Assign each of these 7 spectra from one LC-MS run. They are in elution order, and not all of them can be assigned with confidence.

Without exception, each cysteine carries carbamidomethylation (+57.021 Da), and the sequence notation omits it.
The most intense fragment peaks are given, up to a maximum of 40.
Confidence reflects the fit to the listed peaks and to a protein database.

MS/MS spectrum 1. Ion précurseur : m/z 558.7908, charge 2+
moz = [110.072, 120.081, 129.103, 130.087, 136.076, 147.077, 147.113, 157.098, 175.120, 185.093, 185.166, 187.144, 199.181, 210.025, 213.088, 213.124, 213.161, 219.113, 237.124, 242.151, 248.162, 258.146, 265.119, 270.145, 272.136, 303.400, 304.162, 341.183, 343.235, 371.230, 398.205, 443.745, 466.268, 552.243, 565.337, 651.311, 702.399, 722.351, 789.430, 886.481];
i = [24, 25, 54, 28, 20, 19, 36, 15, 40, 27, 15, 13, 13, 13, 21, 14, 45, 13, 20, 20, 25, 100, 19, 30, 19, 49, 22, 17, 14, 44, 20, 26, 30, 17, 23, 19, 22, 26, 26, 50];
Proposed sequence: [Formyl]-TTPSHVAFTK (85%); else another sequence or form (15%)
Matched intensity: 42%
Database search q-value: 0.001
From protein: Heat shock 70 kDa protein cognate 5 (Hsc70-5, P29845)
Measured neutral mass: 1115.567 Da
Annotation: y1-H2O = 129.103 | y8 = 886.481 | y1 = 147.113 | y4 = 466.268 | y1-NH3 = 130.087 | b7 = 722.351 | y8(2+) = 443.745 | y7 = 789.430 | immonium F = 120.081 | y2 = 248.162 | immonium H = 110.072 | y5 = 565.337 | y6 = 702.399 | b2-H2O = 213.088 | b6 = 651.311 | b5 = 552.243

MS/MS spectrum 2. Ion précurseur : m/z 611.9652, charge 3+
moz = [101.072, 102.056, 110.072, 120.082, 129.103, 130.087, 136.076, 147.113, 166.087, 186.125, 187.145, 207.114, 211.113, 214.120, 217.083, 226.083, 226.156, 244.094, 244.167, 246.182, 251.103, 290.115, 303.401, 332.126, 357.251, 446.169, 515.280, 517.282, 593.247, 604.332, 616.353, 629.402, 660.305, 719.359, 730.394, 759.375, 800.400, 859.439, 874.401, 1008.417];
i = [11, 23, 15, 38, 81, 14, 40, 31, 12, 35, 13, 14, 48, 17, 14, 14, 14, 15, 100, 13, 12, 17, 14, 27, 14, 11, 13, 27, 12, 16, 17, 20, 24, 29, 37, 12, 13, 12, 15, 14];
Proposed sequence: LKECEVDTENVCIPK (99%)
Matched intensity: 46%
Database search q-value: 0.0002
Measured neutral mass: 1832.874 Da
Annotation: y2 = 244.167 | y1-H2O = 129.103 | y6 = 730.394 | y1 = 147.113 | y4 = 517.282 | b5 = 660.305 | immonium E = 102.056 | y5 = 616.353 | b7 = 874.401 | y2-H2O = 226.156 | y1-NH3 = 130.087 | y3 = 357.251 | y7 = 859.439 | b6 = 759.375

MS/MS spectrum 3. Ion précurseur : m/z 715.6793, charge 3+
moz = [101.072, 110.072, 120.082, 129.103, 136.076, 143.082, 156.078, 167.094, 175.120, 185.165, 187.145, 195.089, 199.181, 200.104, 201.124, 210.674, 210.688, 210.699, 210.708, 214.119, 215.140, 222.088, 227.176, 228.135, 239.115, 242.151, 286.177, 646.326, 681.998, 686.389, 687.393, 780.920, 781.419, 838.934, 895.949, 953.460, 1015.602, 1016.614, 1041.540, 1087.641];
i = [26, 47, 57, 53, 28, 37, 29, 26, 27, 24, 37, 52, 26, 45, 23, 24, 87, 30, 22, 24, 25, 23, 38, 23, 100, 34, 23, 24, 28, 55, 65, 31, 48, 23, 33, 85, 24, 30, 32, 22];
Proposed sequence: THDDDGANLGEFLQAGATRR picked at isotope +1 (60%); else another sequence or form (40%)
Measured neutral mass: 2144.016 Da (M+1 peak)
Annotation: b2 = 239.115 | y18(2+) = 953.460 | immonium F = 120.082 | y15(2+) M+1 = 781.419 | immonium H = 110.072 | AGA internal = 200.104 | y17(2+) = 895.949 | y15(2+) = 780.920 | y1 = 175.120 | immonium Q = 101.072

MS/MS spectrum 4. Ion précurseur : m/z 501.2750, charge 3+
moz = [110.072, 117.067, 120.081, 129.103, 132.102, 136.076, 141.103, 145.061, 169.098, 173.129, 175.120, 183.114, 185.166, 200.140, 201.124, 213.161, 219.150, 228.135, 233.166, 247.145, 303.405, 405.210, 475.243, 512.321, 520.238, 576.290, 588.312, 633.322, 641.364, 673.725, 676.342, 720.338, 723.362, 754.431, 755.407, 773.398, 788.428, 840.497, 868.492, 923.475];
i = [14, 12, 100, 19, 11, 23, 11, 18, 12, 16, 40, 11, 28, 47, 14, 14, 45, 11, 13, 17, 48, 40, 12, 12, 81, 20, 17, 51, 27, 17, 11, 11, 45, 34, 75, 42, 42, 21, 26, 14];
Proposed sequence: IRELENLLDTER picked at isotope +1 (99%)
Matched intensity: 33%
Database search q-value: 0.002
From protein: Lamin-C (LamC, Q03427)
Measured neutral mass: 1500.803 Da (M+1 peak)
Annotation: y4 = 520.238 | b6 = 755.407 | y5 = 633.322 | y3 = 405.210 | y1 = 175.120 | b5 = 641.364 | b7 = 868.492 | a7 = 840.497 | b4 = 512.321

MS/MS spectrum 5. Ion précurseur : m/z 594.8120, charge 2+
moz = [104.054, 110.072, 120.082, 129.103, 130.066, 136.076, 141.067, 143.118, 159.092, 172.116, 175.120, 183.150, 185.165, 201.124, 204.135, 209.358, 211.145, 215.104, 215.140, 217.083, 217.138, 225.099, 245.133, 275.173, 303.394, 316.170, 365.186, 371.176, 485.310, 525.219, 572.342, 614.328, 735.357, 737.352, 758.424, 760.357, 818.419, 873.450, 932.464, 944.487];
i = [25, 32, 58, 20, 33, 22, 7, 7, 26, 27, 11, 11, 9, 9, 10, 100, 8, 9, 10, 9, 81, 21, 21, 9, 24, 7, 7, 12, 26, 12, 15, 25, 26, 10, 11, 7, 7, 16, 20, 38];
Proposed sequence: MLADWSPLAGK (99%)
Matched intensity: 36%
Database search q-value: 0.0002
From protein: FI04487p (Kyat, Q8SXC2)
Measured neutral mass: 1187.609 Da
Annotation: a2 = 217.138 | y9 = 944.487 | y5 = 485.310 | immonium W = 159.092 | immonium M = 104.054 | b2 = 245.133 | y1-H2O = 129.103 | y8 = 873.450 | y6 = 572.342 | y7 = 758.424 | y2 = 204.135 | y3 = 275.173 | b3 = 316.170

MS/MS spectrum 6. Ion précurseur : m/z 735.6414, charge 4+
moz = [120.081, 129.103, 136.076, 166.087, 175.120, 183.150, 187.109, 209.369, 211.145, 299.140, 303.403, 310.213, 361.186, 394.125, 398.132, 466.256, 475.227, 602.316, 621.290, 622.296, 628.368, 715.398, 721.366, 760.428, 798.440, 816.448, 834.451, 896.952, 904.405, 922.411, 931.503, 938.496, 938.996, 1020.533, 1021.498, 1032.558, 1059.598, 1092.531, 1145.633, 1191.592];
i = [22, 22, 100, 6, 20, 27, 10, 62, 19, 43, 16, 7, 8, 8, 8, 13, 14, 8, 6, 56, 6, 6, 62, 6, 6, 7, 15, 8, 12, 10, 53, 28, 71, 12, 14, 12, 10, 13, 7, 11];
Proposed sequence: KYDDVDVSVAVSTDKGLITPIVFNADR picked at isotope +2 (99%)
Matched intensity: 63%
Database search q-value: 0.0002
Measured neutral mass: 2938.536 Da (M+2 peak)
Annotation: immonium Y = 136.076 | y6 = 721.366 | y5 = 622.296 | y8 = 931.503 | PI-CO internal = 183.150 | immonium F = 120.081 | y1 = 175.120 | PI internal = 211.145 | y7 = 834.451 | y4 = 475.227 | b9 = 1021.498 | b10 = 1092.531 | y8(2+) = 466.256 | b8-H2O = 904.405 | y9 = 1032.558 | b11 = 1191.592 | VS internal = 187.109 | b8 = 922.411 | YDD internal = 394.125 | b17(2+) = 896.952 | y3 = 361.186 | PIV internal = 310.213 | y10 = 1145.633 | y7-H2O = 816.448 | b5 = 621.290

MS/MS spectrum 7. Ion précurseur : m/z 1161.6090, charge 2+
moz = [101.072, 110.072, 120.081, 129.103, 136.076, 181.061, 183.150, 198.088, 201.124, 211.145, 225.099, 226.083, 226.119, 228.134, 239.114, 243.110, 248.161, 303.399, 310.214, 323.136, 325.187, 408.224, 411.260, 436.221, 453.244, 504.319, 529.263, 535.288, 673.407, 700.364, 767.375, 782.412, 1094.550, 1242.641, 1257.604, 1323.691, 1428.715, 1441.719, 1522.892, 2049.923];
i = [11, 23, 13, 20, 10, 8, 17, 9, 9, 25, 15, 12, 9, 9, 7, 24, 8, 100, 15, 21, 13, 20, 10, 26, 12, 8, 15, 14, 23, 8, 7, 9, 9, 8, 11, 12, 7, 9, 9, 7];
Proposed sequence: QNPLVTDLALYDIVHTPGVAAD (90%)
Matched intensity: 44%
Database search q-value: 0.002
From protein: Malate dehydrogenase, mitochondrial (Mdh2, Q9VEB1)
Measured neutral mass: 2321.203 Da
Annotation: b4-NH3 = 436.221 | b2 = 243.110 | immonium H = 110.072 | b3-NH3 = 323.136 | y6 = 529.263 | PLV internal = 310.214 | b2-H2O = 225.099 | b5-NH3 = 535.288 | NPL internal = 325.187 | b2-NH3 = 226.083 | b4 = 453.244 | a1 = 101.072 | y12 = 1257.604 | PLVT internal = 411.260 | immonium Y = 136.076 | y11 = 1094.550 | y14 = 1441.719 | GVA internal = 228.134 | y8 = 767.375

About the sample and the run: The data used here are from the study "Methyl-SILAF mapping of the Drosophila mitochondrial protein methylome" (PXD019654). The sample was prepared from Drosophila melanogaster. enzyme=trypsin. Which fragmentation method? HCD.